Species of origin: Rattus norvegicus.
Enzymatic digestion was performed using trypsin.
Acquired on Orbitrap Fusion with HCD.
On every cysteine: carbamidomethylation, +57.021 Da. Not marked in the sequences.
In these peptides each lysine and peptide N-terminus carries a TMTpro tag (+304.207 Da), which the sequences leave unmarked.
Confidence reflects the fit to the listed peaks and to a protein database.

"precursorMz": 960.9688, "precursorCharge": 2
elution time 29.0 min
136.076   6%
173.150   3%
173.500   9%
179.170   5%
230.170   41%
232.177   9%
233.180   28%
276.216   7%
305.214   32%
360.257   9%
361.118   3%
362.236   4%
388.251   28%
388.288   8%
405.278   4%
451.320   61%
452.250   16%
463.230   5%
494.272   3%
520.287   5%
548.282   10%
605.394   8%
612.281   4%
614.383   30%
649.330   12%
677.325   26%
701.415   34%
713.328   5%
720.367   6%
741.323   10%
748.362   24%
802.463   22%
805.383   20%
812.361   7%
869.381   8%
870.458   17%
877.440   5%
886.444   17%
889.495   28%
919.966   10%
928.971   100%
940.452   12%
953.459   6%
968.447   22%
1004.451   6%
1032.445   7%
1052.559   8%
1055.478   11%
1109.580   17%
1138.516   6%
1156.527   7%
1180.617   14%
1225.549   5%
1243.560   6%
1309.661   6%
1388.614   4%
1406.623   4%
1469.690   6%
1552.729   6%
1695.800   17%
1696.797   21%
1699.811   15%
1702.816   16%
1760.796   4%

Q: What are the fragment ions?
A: 451.320 -> y1 +K, 614.383 -> y2 +Y, 701.415 -> y3 +S, 802.463 -> y4 +T, 889.495 -> y5 +S, 1052.559 -> y6 +Y, 1109.580 -> y7 +G, 1180.617 -> y8 +A, 1309.661 -> y9 +E, 1469.690 -> y10 +C, 452.250 -> b1 +M[Oxidation], 612.281 -> b2 +C, 741.323 -> b3 +E, 812.361 -> b4 +A, 869.381 -> b5 +G, 1032.445 -> b6 +Y, 548.282 -> b2-CH4SO, 677.325 -> b3-CH4SO, 748.362 -> b4-CH4SO, 805.383 -> b5-CH4SO, 968.447 -> b6-CH4SO, 1055.478 -> b7-CH4SO, 1156.527 -> b8-CH4SO, 1243.560 -> b9-CH4SO, 1406.623 -> b10-CH4SO, 713.328 -> a3, 1004.451 -> a6, 928.971 -> prec-CH4SO^2+, 361.118 -> int. CEA, 136.076 -> imm(Y), 305.214 -> cleaved tag

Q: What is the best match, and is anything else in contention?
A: M[Oxidation]CEAGYSTSYK (near certain, 99%)

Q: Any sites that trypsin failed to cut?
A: Count: 0.

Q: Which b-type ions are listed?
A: b1, b2, b3, b4, b5 and b6.

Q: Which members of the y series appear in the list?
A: y1, y2, y3, y4, y5, y6, y7, y8, y9 and y10.

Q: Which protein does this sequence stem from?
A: Cathepsin B (Ctsb, P00787), residues 210 to 220.